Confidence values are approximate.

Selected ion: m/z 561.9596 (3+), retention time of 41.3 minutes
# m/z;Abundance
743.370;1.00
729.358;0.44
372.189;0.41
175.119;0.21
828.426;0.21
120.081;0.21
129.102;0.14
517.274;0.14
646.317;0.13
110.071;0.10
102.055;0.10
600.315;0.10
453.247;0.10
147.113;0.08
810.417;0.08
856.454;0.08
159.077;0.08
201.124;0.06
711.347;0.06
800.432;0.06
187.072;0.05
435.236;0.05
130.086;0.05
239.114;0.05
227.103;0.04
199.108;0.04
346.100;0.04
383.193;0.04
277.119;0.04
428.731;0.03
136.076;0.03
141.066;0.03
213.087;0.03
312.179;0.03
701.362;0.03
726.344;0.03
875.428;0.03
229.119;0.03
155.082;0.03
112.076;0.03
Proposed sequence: HTTIFEVLPEK[+27.9949]ADR
How sure: probable, 90%
Modifications: formylation on K11 | Molecular formula: C75H118N20O24 | Calculated mass: 1682.8628 Da | Mass error: -3.4 ppm | Intensity explained: 89% | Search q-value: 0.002 | Neutral mass: 1682.857 Da
Peaks accounted for: imm E at 102.055 | imm H at 110.071 | imm F at 120.081 | internal-AD-CO at 159.077 | y1+ at 175.119 | internal-AD at 187.072 | internal-PE-CO at 199.108 | internal-EV-CO at 201.124 | internal-PE at 227.103 | internal-EV at 229.119 | b2+ at 239.114 | internal-FE at 277.119 | y6++ at 372.189 | internal-PEK[+27.9949] at 383.193 | y7++ at 428.731 | b4-H2O+ at 435.236 | b4+ at 453.247 | y4+ at 517.274 | b5+ at 600.315 | y5+ at 646.317 | a6+ at 701.362 | b6-H2O+ at 711.347 | y6-NH3+ at 726.344 | b6+ at 729.358 | y6+ at 743.370 | a7+ at 800.432 | b7-H2O+ at 810.417 | b7+ at 828.426 | y7+ at 856.454

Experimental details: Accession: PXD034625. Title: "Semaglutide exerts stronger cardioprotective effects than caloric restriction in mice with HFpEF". Species sampled: Mus musculus. Sample details: material: blood plasma. Digestion enzyme: trypsin. The method of fragmentation was HCD.